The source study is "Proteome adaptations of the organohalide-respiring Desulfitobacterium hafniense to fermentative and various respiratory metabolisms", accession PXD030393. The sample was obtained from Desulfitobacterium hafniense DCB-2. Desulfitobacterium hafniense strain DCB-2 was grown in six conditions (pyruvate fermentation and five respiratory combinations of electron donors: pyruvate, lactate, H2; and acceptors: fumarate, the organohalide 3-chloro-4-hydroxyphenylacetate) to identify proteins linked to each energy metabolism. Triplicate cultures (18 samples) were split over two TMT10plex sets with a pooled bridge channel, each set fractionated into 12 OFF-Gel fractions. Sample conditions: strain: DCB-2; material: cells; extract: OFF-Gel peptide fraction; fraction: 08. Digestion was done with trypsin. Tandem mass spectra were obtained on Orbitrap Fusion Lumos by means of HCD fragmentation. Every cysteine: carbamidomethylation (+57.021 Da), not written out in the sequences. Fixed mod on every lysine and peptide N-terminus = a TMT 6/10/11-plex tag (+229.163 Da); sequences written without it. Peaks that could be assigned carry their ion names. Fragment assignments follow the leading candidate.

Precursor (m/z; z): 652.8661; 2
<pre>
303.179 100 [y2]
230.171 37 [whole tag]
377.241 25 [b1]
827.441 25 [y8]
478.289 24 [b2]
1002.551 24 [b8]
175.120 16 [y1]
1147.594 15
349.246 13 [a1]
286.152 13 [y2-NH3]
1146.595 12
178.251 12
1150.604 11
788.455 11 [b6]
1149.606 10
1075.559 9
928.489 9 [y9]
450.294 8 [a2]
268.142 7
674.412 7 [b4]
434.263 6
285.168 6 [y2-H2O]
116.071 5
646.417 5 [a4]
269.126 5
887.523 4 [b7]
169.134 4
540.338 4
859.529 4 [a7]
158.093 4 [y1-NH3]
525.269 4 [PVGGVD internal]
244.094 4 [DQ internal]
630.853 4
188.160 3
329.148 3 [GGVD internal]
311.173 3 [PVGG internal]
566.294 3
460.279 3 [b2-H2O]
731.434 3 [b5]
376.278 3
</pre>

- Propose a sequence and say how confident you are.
  FTPVGGVDQR
Match probability: 99%
Other candidates: none found

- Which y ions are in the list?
  y1, y2, y8 and y9.

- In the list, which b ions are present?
  b1, b2, b4, b5, b6, b7 and b8.

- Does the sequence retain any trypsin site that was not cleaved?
  No missed sites.